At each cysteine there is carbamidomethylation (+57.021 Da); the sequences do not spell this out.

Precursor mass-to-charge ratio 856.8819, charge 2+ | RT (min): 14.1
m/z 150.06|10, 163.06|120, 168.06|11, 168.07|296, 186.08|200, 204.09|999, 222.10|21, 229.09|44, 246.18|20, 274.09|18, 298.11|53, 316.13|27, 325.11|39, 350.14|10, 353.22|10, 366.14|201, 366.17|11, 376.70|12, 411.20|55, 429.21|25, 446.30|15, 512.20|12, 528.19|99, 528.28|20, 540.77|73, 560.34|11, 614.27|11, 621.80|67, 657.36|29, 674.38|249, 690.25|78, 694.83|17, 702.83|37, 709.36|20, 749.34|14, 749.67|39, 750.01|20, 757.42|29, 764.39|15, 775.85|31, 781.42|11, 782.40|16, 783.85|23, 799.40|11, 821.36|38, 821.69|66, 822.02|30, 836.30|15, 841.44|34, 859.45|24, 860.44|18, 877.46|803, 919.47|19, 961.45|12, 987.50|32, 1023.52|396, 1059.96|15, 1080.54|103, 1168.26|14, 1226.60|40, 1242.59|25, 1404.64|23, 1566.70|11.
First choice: GGN(HexNAc2Hex3Fuc1)LSVK
Certainty: highly likely, 90%
Modified residues: an N-glycan of composition HexNAc2Hex3Fuc1 on N3 | Formula: C68H117N11O39 | Calculated mass: 1711.7510 Da | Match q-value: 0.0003 | Precursor neutral mass: 1711.749 Da | Residues whose order the peaks leave open: L4-S5
Fragment assignments: 168.07 -> ox HexNAc-2H2O, 186.08 -> ox HexNAc-H2O, 204.09 -> ox HexNAc, 229.09 -> b3, 246.18 -> y2, 366.14 -> ox HexHexNAc, 411.20 -> b5-H2O, 429.21 -> b5, 446.30 -> y4, 512.20 -> ox HexHexNAcFuc, 528.19 -> ox Hex2HexNAc, 528.28 -> b6, 540.77 -> Y2++, 560.34 -> y5, 621.80 -> Y3++, 674.38 -> Y0, 702.83 -> Y4++, 783.85 -> Y5++, 877.46 -> Y1, 1023.52 -> Y1+Fuc, 1080.54 -> Y2, 1226.60 -> Y2+Fuc, 1242.59 -> Y3, 1404.64 -> Y4, 1566.70 -> Y5

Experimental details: Digestion enzyme: trypsin. Fragmentation was done with HCD.